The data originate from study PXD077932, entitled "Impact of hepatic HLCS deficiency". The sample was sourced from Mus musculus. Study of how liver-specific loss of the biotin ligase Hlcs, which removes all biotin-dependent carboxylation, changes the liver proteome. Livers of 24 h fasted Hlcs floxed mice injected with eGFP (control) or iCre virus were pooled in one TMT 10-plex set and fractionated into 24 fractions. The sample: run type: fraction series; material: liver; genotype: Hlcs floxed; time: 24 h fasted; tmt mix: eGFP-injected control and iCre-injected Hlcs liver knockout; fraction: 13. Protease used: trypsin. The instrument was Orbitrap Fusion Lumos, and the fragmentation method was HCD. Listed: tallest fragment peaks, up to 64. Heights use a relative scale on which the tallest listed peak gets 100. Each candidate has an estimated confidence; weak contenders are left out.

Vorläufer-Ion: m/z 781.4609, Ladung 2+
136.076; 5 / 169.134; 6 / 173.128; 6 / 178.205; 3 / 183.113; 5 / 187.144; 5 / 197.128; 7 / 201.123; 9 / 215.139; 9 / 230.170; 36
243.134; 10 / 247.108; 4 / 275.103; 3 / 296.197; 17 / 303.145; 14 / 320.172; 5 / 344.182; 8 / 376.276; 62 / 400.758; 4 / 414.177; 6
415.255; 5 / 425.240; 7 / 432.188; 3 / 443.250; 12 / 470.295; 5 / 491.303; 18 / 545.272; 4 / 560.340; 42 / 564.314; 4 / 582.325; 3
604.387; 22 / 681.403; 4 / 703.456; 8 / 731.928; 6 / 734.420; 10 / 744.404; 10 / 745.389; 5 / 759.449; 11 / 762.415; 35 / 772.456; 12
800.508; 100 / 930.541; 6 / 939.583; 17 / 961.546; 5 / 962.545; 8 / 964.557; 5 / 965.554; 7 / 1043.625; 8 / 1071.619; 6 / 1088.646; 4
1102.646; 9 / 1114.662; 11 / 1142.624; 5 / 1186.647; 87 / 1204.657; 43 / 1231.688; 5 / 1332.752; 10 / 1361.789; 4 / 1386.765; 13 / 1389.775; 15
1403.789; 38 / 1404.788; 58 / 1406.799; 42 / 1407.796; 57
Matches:
#1 VTLEYRPVIDK[TMT6plex] - 0.99
Formula: C69[13C]4H121N16[15N]O20 | Share of listed intensity explained: 62% | Backbone bonds with an ion: 8 of 10 | Source protein: Succinate dehydrogenase [ubiquinone] flavoprotein subunit, mitochondrial (Sdha, Q8K2B3) | Location: 637-647 | Taxon: Mus musculus | Neutral mass: 1560.907 Da | Order not shown by the fragments: L3-E4, Y5-R6
Ions assigned: 800.508 y5; 1186.647 b10; 376.276 y1; 560.340 y7²⁺; 230.170 whole tag; 762.415 b6; 604.387 y3; 491.303 y2; 296.197 b3-H2O; 939.583 y6-NH3; 443.250 b4; 772.456 precursor-H2O²⁺; 734.420 a6; 744.404 b6-H2O; 243.134 internal LE; 201.123 b2; 1102.646 y7-NH3; 215.139 internal TL; 1043.625 a9; 703.456 y4; 344.182 internal TLE; 425.240 b4-H2O; 197.128 internal PV; 1071.619 b9; 173.128 a2; 731.928 y10²⁺; 169.134 internal PV-CO; 745.389 b6-NH3; 1231.688 y8-NH3; 183.113 b2-H2O; 187.144 internal TL-CO; 320.172 internal YR; 470.295 y6-NH3²⁺; 136.076 imm. Y; 415.255 a4; 400.758 y5²⁺; 681.403 y9²⁺; 1361.789 y9